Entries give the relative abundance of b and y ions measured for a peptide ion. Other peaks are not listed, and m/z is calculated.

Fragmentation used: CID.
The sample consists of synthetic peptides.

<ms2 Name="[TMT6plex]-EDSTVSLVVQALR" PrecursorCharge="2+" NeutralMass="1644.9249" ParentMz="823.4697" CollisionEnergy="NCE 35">
<moz>288.203 343.221 359.240 443.279 474.240 487.299 543.338 561.272 586.367 586.854 662.319 685.436 761.388 798.520 848.420 885.552 961.504 984.620 1060.572 1085.668 1159.641 1172.700 1287.727 1358.736 1471.821</moz>
<intensity>0.020 0.050 0.220 0.010 0.940 0.060 0.050 0.130 0.180 0.050 0.250 0.180 0.310 0.150 0.190 0.420 0.260 0.220 0.390 0.180 0.210 1.000 0.330 0.090 0.110</intensity>
<label>"y2" "y6^2" "y3" "y8^2" "b2" "y4" "y10^2" "b3" "y5" "y11^2" "b4" "y6" "b5" "y7" "b6" "y8" "b7" "y9" "b8" "y10" "b9" "y11" "y12" "b11" "b12"</label>
</ms2>

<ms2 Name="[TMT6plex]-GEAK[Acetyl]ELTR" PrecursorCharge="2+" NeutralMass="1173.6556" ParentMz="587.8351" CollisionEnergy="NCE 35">
<moz>175.119 276.167 287.192 329.192 389.251 393.713 416.234 444.743 450.255 487.271 500.779 518.293 657.377 688.399 759.436 786.419 888.479 899.504 1000.551</moz>
<intensity>0.090 0.040 0.060 0.090 0.470 0.060 0.300 0.020 0.030 0.170 0.160 0.070 0.340 0.110 0.430 1.000 0.080 0.380 0.280</intensity>
<label>"y1" "y2" "b1" "b4^2" "y3" "b5^2" "b2" "y7^2" "b6^2" "b3" "b7^2" "y4" "b4" "y5" "y6" "b5" "y7" "b6" "b7"</label>
</ms2>

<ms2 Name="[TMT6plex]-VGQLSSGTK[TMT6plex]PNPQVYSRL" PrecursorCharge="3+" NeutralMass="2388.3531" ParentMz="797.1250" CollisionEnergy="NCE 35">
<moz>329.239 386.260 514.319 538.298 627.403 637.367 658.901 707.427 714.435 715.919 764.448 765.425 766.443 838.470 858.488 862.478 877.004 881.986 926.538 938.528 959.536 976.521 1002.557 1008.070 1031.068 1051.586 1073.574 1316.794</moz>
<intensity>0.121 0.061 0.182 0.121 0.121 0.151 0.788 0.061 0.121 0.182 1.000 0.151 0.091 0.121 0.061 0.394 0.273 0.242 0.364 0.212 0.121 0.182 0.061 0.091 0.727 0.091 0.788 0.030</intensity>
<label>"b1" "b2" "b3" "y4" "b4" "y5" "b9^2" "b10^2" "b5" "y10^2" "b11^2" "y6" "y11^2" "y13^2" "b7" "y7" "b13^2" "y14^2" "b14^2" "y15^2" "b8" "y8" "y16^2" "b15^2" "y17^2" "b16^2" "y9" "b9"</label>
</ms2>

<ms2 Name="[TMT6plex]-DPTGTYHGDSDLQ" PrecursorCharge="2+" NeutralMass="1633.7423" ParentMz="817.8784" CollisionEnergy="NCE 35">
<moz>345.197 501.248 529.759 543.298 587.272 600.319 630.788 645.784 688.302 701.367 744.844 771.327 864.430 934.390 1001.489 1058.510 1173.537 1260.569 1290.560</moz>
<intensity>0.170 0.060 0.020 0.020 0.140 0.020 0.170 0.020 1.000 0.090 0.600 0.090 0.140 0.020 0.130 0.020 0.020 0.010 0.140</intensity>
<label>"b1" "b7^2" "b8^2" "b3" "b9^2" "b4" "b10^2" "y12^2" "b11^2" "b5" "b12^2" "y7" "b6" "y8" "b7" "b8" "b9" "b10" "y12"</label>
</ms2>

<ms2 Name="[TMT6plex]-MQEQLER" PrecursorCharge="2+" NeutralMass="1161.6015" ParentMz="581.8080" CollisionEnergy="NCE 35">
<moz>175.119 304.162 361.211 417.246 489.269 545.304 618.312 674.347 746.370 802.405 859.455 988.497</moz>
<intensity>0.260 0.060 0.310 0.070 0.400 0.650 0.780 0.160 0.900 0.350 0.560 1.000</intensity>
<label>"y1" "y2" "b1" "y3" "b2" "y4" "b3" "y5" "b4" "y6" "b5" "b6"</label>
</ms2>

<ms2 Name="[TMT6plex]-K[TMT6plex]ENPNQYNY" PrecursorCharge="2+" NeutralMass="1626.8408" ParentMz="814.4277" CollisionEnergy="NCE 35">
<moz>464.287 521.308 585.338 587.428 666.869 701.289 716.471 723.891 798.342 830.514 912.385 1041.609 1169.668 1332.731</moz>
<intensity>0.020 0.060 0.480 0.060 0.370 0.020 0.140 1.000 0.070 0.170 0.040 0.060 0.050 0.020</intensity>
<label>"b4^2" "b5^2" "b6^2" "b1" "b7^2" "y5" "b2" "b8^2" "y6" "b3" "y7" "b5" "b6" "b7"</label>
</ms2>

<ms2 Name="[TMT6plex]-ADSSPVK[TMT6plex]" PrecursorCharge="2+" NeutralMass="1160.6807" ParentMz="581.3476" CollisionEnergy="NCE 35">
<moz>301.207 376.276 416.234 475.344 503.266 590.298 659.429 687.351 746.461 786.419 861.488</moz>
<intensity>0.110 0.280 1.000 0.060 0.170 0.140 0.140 0.020 0.880 0.140 0.150</intensity>
<label>"b1" "y1" "b2" "y2" "b3" "b4" "y4" "b5" "y5" "b6" "y6"</label>
</ms2>